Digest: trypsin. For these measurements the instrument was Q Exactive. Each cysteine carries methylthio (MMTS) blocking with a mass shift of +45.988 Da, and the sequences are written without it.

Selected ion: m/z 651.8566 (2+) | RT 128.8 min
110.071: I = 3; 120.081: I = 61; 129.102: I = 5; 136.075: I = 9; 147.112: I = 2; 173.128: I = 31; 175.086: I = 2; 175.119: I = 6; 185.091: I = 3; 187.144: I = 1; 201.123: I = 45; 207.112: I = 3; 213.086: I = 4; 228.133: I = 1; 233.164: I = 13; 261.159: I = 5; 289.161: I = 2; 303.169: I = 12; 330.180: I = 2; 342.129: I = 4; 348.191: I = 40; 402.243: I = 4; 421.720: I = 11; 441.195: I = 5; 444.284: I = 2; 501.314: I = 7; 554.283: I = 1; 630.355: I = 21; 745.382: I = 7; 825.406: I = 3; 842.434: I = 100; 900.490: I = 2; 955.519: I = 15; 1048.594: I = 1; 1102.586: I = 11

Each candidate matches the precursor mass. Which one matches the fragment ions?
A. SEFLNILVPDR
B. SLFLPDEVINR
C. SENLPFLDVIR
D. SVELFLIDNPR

Candidate B, SLFLPDEVINR.

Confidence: 0.99
Interpreted peaks:
842.434,y7
120.081,imm. F
201.123,b2
348.191,b3
173.128,a2
630.355,y5
955.519,y8
233.164,internal LF-CO
1102.586,y9
421.720,y7++
745.382,y6
501.314,y4
175.119,y1
441.195,internal PDEV
261.159,internal LF
342.129,internal PDE
402.243,y3
213.086,internal PD
825.406,y7-NH3
185.091,internal PD-CO
289.161,y2
330.180,b3-H2O
554.283,internal PDEVI
228.133,internal IN